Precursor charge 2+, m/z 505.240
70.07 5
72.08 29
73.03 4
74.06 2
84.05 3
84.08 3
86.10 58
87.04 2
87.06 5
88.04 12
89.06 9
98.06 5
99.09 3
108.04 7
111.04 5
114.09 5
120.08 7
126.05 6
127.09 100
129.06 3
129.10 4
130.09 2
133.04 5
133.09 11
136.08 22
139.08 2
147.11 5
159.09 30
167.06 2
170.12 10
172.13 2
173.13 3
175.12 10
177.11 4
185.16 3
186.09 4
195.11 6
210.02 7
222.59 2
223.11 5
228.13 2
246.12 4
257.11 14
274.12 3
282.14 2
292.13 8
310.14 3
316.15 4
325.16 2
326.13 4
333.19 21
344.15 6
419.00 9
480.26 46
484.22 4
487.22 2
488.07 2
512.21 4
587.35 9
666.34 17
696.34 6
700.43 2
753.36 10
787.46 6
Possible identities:
* (+27.99)-IDSWFGTR - 0.85
Modified residues: formylation on the N-terminus
Calculated mass: 1008.4665 Da
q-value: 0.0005
Neutral mass: 1008.465 Da
Interpreted peaks: 74.06 is Imm-T, 86.10 is Imm-L/I, 88.04 is Imm-D, 114.09 is a_1, 120.08 is Imm-F, 159.09 is Imm-W, 175.12 is y_1, 257.11 is b_2, 316.15 is a_3, 325.16 is y_5-NH3^2, 326.13 is b_3-H2O, 333.19 is y_3, 344.15 is b_3, 480.26 is y_4, 512.21 is b_4-H2O, 666.34 is y_5, 753.36 is y_6

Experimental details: The analysed material came from Arabidopsis thaliana. Proteolysis: trypsin. The measurements were made on Q Exactive HF. Fragment peaks have been charge-reduced to 1+ wherever their charge could be determined.